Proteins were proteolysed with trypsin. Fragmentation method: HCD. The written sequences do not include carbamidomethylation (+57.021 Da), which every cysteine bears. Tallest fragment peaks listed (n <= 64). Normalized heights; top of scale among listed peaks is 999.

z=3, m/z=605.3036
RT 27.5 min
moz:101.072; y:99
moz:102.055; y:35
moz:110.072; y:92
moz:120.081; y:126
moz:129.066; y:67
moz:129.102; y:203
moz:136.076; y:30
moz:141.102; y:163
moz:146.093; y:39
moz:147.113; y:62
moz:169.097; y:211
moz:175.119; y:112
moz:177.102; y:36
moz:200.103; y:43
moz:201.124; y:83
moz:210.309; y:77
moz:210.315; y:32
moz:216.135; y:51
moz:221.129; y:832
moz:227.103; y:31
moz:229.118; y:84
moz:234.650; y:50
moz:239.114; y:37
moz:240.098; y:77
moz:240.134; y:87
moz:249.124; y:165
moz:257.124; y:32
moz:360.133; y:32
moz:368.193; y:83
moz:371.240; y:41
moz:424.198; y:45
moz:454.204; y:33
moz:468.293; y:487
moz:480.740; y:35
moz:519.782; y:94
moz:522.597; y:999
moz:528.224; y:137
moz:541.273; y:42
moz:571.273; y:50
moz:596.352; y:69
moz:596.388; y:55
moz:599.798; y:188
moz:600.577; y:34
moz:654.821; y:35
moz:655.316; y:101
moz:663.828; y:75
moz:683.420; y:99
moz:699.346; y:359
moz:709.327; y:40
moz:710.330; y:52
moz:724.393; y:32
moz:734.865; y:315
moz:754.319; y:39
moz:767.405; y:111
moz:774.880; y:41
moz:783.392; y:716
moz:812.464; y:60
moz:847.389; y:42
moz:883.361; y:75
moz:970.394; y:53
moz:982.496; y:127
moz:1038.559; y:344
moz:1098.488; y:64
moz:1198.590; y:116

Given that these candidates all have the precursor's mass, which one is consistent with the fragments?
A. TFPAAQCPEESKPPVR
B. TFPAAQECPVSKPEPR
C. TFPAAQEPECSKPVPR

A, namely TFPAAQCPEESKPPVR. Matched b and y ions stand at 16 for A, 9 for B and 13 for C.

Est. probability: 0.99
Fragment annotation: y_14^3 = 522.597, a_2 = 221.129, y_14^2 = 783.392, y_4 = 468.293, y_12^2 = 699.346, y_9 = 1038.559, y_13^2 = 734.865, internal PA = 169.097, y_10^2 = 599.798, b_2 = 249.124, internal PA-CO = 141.102, internal PAAQC = 528.224, Imm-F = 120.081, y_10 = 1198.590, y_1 = 175.119, y_11-NH3^2 = 655.316, y_6 = 683.420, Imm-Q = 101.072, y_9^2 = 519.782, internal PAA = 240.134, internal PAAQ = 368.193, y_11^2 = 663.828, y_7 = 812.464, y_5 = 596.388, internal SK = 216.135, y_4^2 = 234.650, internal PEESK = 571.273, internal AQ = 200.103, y_14-NH3^2 = 774.880, y_3 = 371.240, Imm-E = 102.055, y_11-H2O^2 = 654.821, internal AQC = 360.133, internal PE = 227.103